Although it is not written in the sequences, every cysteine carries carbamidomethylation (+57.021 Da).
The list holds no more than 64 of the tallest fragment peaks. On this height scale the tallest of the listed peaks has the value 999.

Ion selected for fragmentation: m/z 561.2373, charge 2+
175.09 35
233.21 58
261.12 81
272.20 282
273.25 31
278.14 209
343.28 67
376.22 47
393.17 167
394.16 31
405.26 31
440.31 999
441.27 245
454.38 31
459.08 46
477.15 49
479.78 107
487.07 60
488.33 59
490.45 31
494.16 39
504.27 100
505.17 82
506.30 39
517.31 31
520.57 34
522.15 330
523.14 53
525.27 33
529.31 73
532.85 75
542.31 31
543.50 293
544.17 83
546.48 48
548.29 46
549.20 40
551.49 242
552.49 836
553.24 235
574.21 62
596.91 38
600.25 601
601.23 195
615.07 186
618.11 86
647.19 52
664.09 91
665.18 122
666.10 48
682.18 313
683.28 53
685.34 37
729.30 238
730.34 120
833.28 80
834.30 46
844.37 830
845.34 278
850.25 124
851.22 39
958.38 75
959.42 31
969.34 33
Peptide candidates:
  YNDECPAPR: 99%
Chemical formula: C46H68N14O17S
Taxon: Magallana gigas
Marked peaks:
175.09 → y1
272.20 → y2
343.28 → y3
440.31 → y4
600.25 → y5
729.30 → y6
844.37 → y7
958.38 → y8
479.78 → y8++
278.14 → b2
393.17 → b3
522.15 → b4
682.18 → b5
850.25 → b7
261.12 → b2-NH3
376.22 → b3-NH3
665.18 → b5-NH3
833.28 → b7-NH3
494.16 → a4
552.49 → p-H2O++
394.16 → b3 M+1
441.27 → y4 M+1
523.14 → b4 M+1
601.23 → y5 M+1
666.10 → b5-NH3 M+1
683.28 → b5 M+1
730.34 → y6 M+1
834.30 → b7-NH3 M+1
845.34 → y7 M+1
851.22 → b7 M+1
959.42 → y8 M+1

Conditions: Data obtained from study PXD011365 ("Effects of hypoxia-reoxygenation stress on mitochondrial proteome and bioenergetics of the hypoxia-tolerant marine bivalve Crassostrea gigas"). Sampled organism(s): Magallana gigas. The sample: material: gill mitochondria; extract: phosphoprotein-enriched mitochondrial proteins. The protease used was trypsin. The data were collected using CID fragmentation. Fragment m/z values are accurate only to about 0.5.